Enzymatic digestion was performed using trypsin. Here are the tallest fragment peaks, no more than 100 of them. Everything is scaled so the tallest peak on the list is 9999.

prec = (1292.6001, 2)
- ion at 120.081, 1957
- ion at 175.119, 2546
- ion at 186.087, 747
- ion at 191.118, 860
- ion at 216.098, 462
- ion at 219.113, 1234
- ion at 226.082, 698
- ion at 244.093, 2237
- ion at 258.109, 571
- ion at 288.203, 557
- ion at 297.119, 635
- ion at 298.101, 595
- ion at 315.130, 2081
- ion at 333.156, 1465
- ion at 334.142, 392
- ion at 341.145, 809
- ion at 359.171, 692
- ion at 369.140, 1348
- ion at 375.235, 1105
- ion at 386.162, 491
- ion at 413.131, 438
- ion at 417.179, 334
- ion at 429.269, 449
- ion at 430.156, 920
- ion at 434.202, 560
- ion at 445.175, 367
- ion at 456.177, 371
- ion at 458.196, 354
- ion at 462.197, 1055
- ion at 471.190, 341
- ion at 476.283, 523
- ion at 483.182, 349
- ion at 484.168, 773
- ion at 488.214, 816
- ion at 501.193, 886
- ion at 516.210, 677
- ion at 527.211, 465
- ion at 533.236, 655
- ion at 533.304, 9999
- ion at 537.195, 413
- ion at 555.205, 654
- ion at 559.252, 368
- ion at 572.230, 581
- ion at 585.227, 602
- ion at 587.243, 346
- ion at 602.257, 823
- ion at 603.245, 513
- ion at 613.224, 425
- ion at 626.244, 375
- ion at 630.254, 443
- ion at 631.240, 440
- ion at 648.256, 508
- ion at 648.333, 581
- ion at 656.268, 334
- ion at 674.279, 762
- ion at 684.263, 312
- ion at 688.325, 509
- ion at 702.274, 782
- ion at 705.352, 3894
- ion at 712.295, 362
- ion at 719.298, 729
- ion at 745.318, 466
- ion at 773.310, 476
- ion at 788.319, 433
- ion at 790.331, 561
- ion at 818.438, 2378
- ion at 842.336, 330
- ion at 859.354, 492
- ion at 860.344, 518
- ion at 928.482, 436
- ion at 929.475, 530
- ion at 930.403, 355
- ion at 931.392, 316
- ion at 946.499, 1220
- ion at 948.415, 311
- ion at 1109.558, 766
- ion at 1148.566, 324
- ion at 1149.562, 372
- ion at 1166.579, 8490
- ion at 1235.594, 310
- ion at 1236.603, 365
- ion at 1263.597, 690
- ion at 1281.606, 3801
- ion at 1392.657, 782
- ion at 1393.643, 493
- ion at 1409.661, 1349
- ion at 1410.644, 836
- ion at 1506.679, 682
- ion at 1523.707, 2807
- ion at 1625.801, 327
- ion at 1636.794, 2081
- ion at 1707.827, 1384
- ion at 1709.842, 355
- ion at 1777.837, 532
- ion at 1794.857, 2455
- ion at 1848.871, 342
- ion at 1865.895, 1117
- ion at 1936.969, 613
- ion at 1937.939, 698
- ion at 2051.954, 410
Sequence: FANEADAASALNQN[Deamidated]GYQLGDGTSLR, probability 0.99
Modifications: deamidation on N14
Calculated monoisotopic mass: 2583.1837 Da
Mass error: +0.7 ppm
Share of listed intensity explained: 76%
Bonds covered: 23 of 24
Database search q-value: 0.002
Source protein: RRM domain-containing protein (PTSG_03055, F2U446)
Precursor neutral mass: 2583.186 Da
Order taken from the database: F1-A2
Peak identities: imm. F (120.081); y1 (175.119); int. AN (186.087); a2 (191.118); int. NE-CO (216.098); b2 (219.113); int. NE-H2O (226.082); int. NE (244.093); int. ADA (258.109); y2 (288.203); int. ANE-H2O (297.119); int. ANE (315.130); b3 (333.156); y3 (375.235); int. NEAD (430.156); a4 (434.202); b4-NH3 (445.175); b4 (462.197); y4 (476.283); b5-NH3 (516.210); b5 (533.236); y5 (533.304); b6-H2O (630.254); b6-NH3 (631.240); b6 (648.256); y6 (648.333); y7-NH3 (688.325); b7-NH3 (702.274); y7 (705.352); b7 (719.298); b8-NH3 (773.310); b8 (790.331); y8 (818.438); b9-H2O (859.354); b9-NH3 (860.344); y9-H2O (928.482); y9-NH3 (929.475); b10-H2O (930.403); y9 (946.499); b10 (948.415); y10 (1109.558); y11-H2O (1148.566); y11-NH3 (1149.562); y11 (1166.579); y12-H2O (1263.597); y12 (1281.606); y13 (1409.661); y14-NH3 (1506.679); y14 (1523.707); y15 (1636.794); y16 (1707.827); y17-NH3 (1777.837); y17 (1794.857); y18-NH3 (1848.871); y18 (1865.895); y20 (2051.954)